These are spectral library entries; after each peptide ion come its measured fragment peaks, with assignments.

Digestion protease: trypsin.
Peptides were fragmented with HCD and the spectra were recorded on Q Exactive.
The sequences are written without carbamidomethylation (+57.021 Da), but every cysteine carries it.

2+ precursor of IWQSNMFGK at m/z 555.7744
m/z 120.081, intensity 380, label imm F
m/z 129.102, intensity 264, label y(1)-18
m/z 130.065, intensity 92
m/z 130.087, intensity 140, label y(1)-17
m/z 132.081, intensity 247
m/z 136.076, intensity 139
m/z 141.102, intensity 1000
m/z 147.113, intensity 128, label y(1)
m/z 159.092, intensity 500, label imm W
m/z 170.060, intensity 276
m/z 175.119, intensity 105
m/z 186.124, intensity 54, label y(2)-18
m/z 187.086, intensity 184
m/z 202.082, intensity 139, label int(SN)
m/z 204.134, intensity 225, label y(2)
m/z 213.087, intensity 137
m/z 216.098, intensity 84, label int(QS)
m/z 219.150, intensity 64
m/z 227.154, intensity 76
m/z 232.141, intensity 63
m/z 241.192, intensity 69
m/z 272.176, intensity 425, label a(2)
m/z 298.119, intensity 75
m/z 300.170, intensity 144, label b(2)
m/z 313.114, intensity 148
m/z 330.141, intensity 97, label int(QSN)
m/z 333.123, intensity 116, label int(SNM)
m/z 340.223, intensity 61
m/z 351.202, intensity 245, label y(3)
m/z 368.158, intensity 141
m/z 444.151, intensity 102
m/z 456.293, intensity 56
m/z 482.243, intensity 97, label y(4)
m/z 596.287, intensity 72, label y(5)
m/z 683.317, intensity 248, label y(6)
m/z 727.411, intensity 74
m/z 793.370, intensity 94, label y(7)-18
m/z 794.350, intensity 291, label y(7)-17
m/z 811.373, intensity 173, label y(7)
m/z 997.453, intensity 105, label y(8)
Match probability: 99%

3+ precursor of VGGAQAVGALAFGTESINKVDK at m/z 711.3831
m/z 120.081, intensity 1000, label imm F
m/z 129.103, intensity 863, label a(2)
m/z 130.065, intensity 231
m/z 130.087, intensity 245, label y(1)-17
m/z 136.076, intensity 441
m/z 143.118, intensity 192
m/z 147.112, intensity 329, label y(1)
m/z 157.097, intensity 360, label b(2)
m/z 157.133, intensity 208, label int(AL-28)
m/z 159.092, intensity 572
m/z 170.059, intensity 210
m/z 183.113, intensity 241
m/z 185.129, intensity 291, label int(AL)
m/z 200.103, intensity 312, label int(AQ)
m/z 214.119, intensity 530, label b(3)
m/z 226.083, intensity 272
m/z 226.118, intensity 186
m/z 228.134, intensity 374, label int(IN)
m/z 242.150, intensity 329, label int(GAL)
m/z 257.124, intensity 202, label int(GAQ)
m/z 257.161, intensity 436
m/z 262.140, intensity 277, label y(2)
m/z 299.172, intensity 186, label int(QAV)
m/z 313.187, intensity 237, label int(GALA)
m/z 368.196, intensity 222
m/z 396.188, intensity 330, label b(5)-17
m/z 413.211, intensity 207, label b(5)
m/z 484.252, intensity 261, label b(6)
m/z 490.261, intensity 212
m/z 561.300, intensity 391
m/z 603.349, intensity 184, label y(5)
m/z 674.387, intensity 368
m/z 745.424, intensity 292
m/z 759.329, intensity 202
m/z 803.470, intensity 188, label y(7)
m/z 870.525, intensity 252
m/z 1090.582, intensity 537, label y(10)
m/z 1091.569, intensity 372
m/z 1237.650, intensity 304, label y(11)
m/z 1308.683, intensity 290, label y(12)
Match probability: 99%

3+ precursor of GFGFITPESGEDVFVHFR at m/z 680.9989
m/z 120.081, intensity 1000, label imm F
m/z 129.102, intensity 91
m/z 136.076, intensity 192
m/z 143.118, intensity 130
m/z 147.112, intensity 87
m/z 167.055, intensity 126
m/z 171.113, intensity 132, label int(TP-28)
m/z 177.102, intensity 659, label a(2)
m/z 187.071, intensity 137, label int(GE)
m/z 199.107, intensity 333, label int(TP)
m/z 201.124, intensity 111
m/z 205.098, intensity 291, label b(2)
m/z 215.140, intensity 108, label int(IT)
m/z 220.329, intensity 101
m/z 221.085, intensity 93
m/z 225.043, intensity 199
m/z 227.103, intensity 195, label int(PE)
m/z 236.163, intensity 114
m/z 239.095, intensity 219
m/z 262.119, intensity 277, label b(3)
m/z 299.064, intensity 180
m/z 307.145, intensity 102
m/z 322.187, intensity 124, label y(2)
m/z 381.194, intensity 205
m/z 411.187, intensity 347
m/z 459.248, intensity 205, label y(3)
m/z 497.279, intensity 128
m/z 524.275, intensity 99
m/z 525.273, intensity 117
m/z 558.319, intensity 98, label y(4)
m/z 647.346, intensity 100
m/z 691.818, intensity 98
m/z 704.368, intensity 266
m/z 705.375, intensity 526, label y(5)
m/z 709.843, intensity 150, label y(12)^2
m/z 818.461, intensity 341
m/z 933.498, intensity 188
m/z 1105.548, intensity 148, label y(9)
m/z 1192.570, intensity 359, label y(10)
m/z 1418.673, intensity 92, label y(12)
Match probability: 98%

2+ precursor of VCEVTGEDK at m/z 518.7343
m/z 120.081, intensity 103
m/z 129.103, intensity 658, label y(1)-18
m/z 130.086, intensity 190, label y(1)-17
m/z 136.076, intensity 156
m/z 141.103, intensity 138
m/z 147.112, intensity 306, label y(1)
m/z 149.045, intensity 167
m/z 157.133, intensity 137
m/z 167.056, intensity 214
m/z 169.098, intensity 344
m/z 175.120, intensity 184
m/z 186.124, intensity 109
m/z 201.124, intensity 98
m/z 204.134, intensity 310
m/z 223.156, intensity 130
m/z 225.043, intensity 136
m/z 226.118, intensity 98
m/z 232.112, intensity 99, label a(2)
m/z 239.096, intensity 123
m/z 258.144, intensity 105, label int(VTG)
m/z 260.106, intensity 124, label b(2)
m/z 262.086, intensity 105
m/z 262.140, intensity 268, label y(2)
m/z 281.052, intensity 150
m/z 290.081, intensity 177
m/z 299.062, intensity 1000
m/z 316.164, intensity 154
m/z 344.977, intensity 293
m/z 351.204, intensity 296
m/z 359.027, intensity 101
m/z 389.150, intensity 158, label b(3)
m/z 415.037, intensity 135
m/z 422.242, intensity 188
m/z 448.206, intensity 168, label y(4)
m/z 462.273, intensity 204
m/z 549.253, intensity 380, label y(5)
m/z 578.300, intensity 114
m/z 648.322, intensity 182, label y(6)
m/z 777.364, intensity 237, label y(7)
m/z 937.401, intensity 244, label y(8)
Match probability: 99%

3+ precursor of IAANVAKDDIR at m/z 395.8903
m/z 120.081, intensity 63
m/z 129.102, intensity 169
m/z 136.076, intensity 160
m/z 141.065, intensity 36
m/z 143.081, intensity 121, label int(AA)
m/z 143.118, intensity 47
m/z 156.113, intensity 36
m/z 157.133, intensity 122, label a(2)
m/z 158.092, intensity 260, label y(1)-17
m/z 169.060, intensity 46
m/z 169.097, intensity 39
m/z 175.119, intensity 893, label y(1)
m/z 185.128, intensity 75, label b(2)
m/z 185.165, intensity 81
m/z 186.087, intensity 199, label int(AN)
m/z 186.123, intensity 117, label int(NV-28)
m/z 193.097, intensity 333
m/z 200.140, intensity 51, label int(AK)
m/z 214.118, intensity 47, label int(NV)
m/z 221.092, intensity 119
m/z 257.124, intensity 193, label int(AAN)
m/z 271.177, intensity 45, label y(2)-17
m/z 285.156, intensity 76, label int(ANV)
m/z 288.203, intensity 1000, label y(2)
m/z 311.172, intensity 49
m/z 321.155, intensity 49
m/z 328.197, intensity 65
m/z 356.192, intensity 55, label int(AANV)
m/z 360.166, intensity 199
m/z 378.176, intensity 116
m/z 403.230, intensity 90, label y(3)
m/z 430.194, intensity 51, label int(AKDD)
m/z 515.282, intensity 47
m/z 518.257, intensity 102, label y(4)
m/z 534.274, intensity 44
m/z 536.789, intensity 45, label y(10)^2
m/z 646.352, intensity 167, label y(5)
m/z 717.389, intensity 357, label y(6)
m/z 816.455, intensity 81, label y(7)
m/z 930.495, intensity 43, label y(8)
Match probability: 99%

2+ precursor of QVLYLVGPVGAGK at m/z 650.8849
m/z 120.081, intensity 212
m/z 129.102, intensity 286, label y(1)-18
m/z 136.076, intensity 1000, label imm Y
m/z 138.091, intensity 171
m/z 147.113, intensity 93, label y(1)
m/z 155.118, intensity 97
m/z 169.133, intensity 111
m/z 177.102, intensity 123
m/z 182.082, intensity 141
m/z 182.129, intensity 419
m/z 183.113, intensity 582
m/z 185.165, intensity 85
m/z 186.124, intensity 93, label y(2)-18
m/z 200.140, intensity 834, label a(2)
m/z 204.134, intensity 192, label y(2)
m/z 210.123, intensity 332, label b(2)-18
m/z 228.134, intensity 409, label b(2)
m/z 239.102, intensity 92
m/z 249.160, intensity 172, label int(LY-28)
m/z 254.150, intensity 95, label int(VGP)
m/z 275.171, intensity 114, label y(3)
m/z 277.154, intensity 181, label int(LY)
m/z 323.208, intensity 211, label b(3)-18
m/z 324.190, intensity 195, label b(3)-17
m/z 332.193, intensity 472, label y(4)
m/z 341.218, intensity 232, label b(3)
m/z 354.214, intensity 93
m/z 382.208, intensity 127, label int(PVGAG)
m/z 459.265, intensity 124
m/z 486.271, intensity 130, label b(4)-18
m/z 487.258, intensity 174, label b(4)-17
m/z 528.314, intensity 279, label y(6)
m/z 567.320, intensity 89
m/z 585.337, intensity 974, label y(7)
m/z 599.360, intensity 137, label b(5)-18
m/z 684.404, intensity 543, label y(8)
m/z 797.491, intensity 288, label y(9)
m/z 803.394, intensity 90
m/z 960.547, intensity 262, label y(10)
m/z 1073.637, intensity 242, label y(11)
Match probability: 99%